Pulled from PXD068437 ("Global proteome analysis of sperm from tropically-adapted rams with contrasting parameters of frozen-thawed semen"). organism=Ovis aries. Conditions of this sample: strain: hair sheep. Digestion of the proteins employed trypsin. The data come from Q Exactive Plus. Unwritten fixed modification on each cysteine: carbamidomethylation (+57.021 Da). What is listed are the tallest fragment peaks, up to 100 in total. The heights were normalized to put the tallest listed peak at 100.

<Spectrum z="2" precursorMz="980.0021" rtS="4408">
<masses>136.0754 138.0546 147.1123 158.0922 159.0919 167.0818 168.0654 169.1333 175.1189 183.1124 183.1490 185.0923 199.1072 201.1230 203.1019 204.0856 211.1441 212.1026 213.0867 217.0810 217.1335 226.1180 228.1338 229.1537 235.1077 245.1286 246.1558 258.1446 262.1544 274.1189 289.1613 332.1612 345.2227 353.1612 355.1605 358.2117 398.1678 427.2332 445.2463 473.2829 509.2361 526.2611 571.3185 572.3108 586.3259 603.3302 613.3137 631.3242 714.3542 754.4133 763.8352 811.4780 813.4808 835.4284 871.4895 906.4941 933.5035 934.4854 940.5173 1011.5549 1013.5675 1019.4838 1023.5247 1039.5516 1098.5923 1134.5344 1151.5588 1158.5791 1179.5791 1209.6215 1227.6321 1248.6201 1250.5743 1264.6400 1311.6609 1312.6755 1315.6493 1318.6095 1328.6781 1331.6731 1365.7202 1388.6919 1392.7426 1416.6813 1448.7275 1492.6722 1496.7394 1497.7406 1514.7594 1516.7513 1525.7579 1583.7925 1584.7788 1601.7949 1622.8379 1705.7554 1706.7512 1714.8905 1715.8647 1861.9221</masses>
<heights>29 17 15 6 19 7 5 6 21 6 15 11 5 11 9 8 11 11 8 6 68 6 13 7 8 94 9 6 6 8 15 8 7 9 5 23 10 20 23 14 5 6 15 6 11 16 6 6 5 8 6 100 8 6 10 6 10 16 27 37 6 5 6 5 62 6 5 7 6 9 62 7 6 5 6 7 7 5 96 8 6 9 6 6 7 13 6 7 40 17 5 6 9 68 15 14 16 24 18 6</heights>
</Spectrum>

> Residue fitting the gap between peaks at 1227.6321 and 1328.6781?
The difference is 101.0460, which corresponds to threonine (T), residue mass 101.0477.

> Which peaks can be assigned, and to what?
y1 = 175.1189 | y2 = 246.1558 | y3 = 345.2227 | y5 = 473.2829 | y8 = 811.4780 | y9 = 940.5173 | y10 = 1011.5549 | y11 = 1098.5923 | y12 = 1227.6321 | y13 = 1328.6781 | y14 = 1514.7594 | y15 = 1601.7949 | y16 = 1714.8905 | b2 = 245.1286 | b3 = 358.2117 | b4 = 445.2463 | b5 = 631.3242 | b9 = 1019.4838 | y1-NH3 = 158.0922 | y12-H2O = 1209.6215 | y13-NH3 = 1311.6609 | y14-H2O = 1496.7394 | y14-NH3 = 1497.7406 | y15-H2O = 1583.7925 | y15-NH3 = 1584.7788 | b4-H2O = 427.2332 | b5-H2O = 613.3137 | b6-H2O = 714.3542 | a2 = 217.1335 | a5 = 603.3302 | int LS-H2O = 183.1124 | int PL-CO = 183.1490 | int LS = 201.1230 | int PL = 211.1441 | int ES = 217.0810 | int GAV = 228.1338 | int SW = 274.1189 | immonium W = 159.0919 | y13-NH3 iso1 = 1312.6755

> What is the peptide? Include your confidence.
PFLSWTESAEPLQGAVAR
Match confidence: 99%

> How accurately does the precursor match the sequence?
From the calculated m/z, 980.0022, an error of -0.1 ppm follows.